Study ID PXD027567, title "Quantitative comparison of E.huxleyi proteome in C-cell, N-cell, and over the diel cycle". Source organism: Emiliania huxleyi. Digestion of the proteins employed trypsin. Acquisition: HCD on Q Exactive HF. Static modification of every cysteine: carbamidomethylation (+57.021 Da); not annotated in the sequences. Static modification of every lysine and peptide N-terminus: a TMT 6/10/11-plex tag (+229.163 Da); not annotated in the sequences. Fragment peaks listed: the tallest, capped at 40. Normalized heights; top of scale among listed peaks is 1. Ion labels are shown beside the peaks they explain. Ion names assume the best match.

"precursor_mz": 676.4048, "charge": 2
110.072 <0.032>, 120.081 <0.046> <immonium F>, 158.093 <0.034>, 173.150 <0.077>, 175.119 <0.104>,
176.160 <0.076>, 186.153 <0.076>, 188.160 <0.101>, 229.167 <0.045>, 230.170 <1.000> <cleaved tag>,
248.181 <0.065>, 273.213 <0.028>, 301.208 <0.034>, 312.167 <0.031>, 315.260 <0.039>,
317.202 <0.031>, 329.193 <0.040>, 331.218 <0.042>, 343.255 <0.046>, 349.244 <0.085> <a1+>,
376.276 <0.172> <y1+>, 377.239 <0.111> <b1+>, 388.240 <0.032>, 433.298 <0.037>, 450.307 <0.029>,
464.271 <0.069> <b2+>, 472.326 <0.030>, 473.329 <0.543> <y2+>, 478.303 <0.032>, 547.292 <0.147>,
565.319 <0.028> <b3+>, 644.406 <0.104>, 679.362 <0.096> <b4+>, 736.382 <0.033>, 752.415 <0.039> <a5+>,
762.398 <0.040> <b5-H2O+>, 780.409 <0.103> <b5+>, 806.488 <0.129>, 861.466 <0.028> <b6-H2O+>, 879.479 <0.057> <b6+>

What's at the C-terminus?
K = lysine.

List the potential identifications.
{"FSTNTVPK": "99%"}

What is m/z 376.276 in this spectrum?
The peak at m/z 376.276 comes from y1+, that is, the last residue (K), charge 1+.

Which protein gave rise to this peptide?
glutamate synthase (ferredoxin) (EMIHUDRAFT_225692, R1DNU5), residues 177 to 184.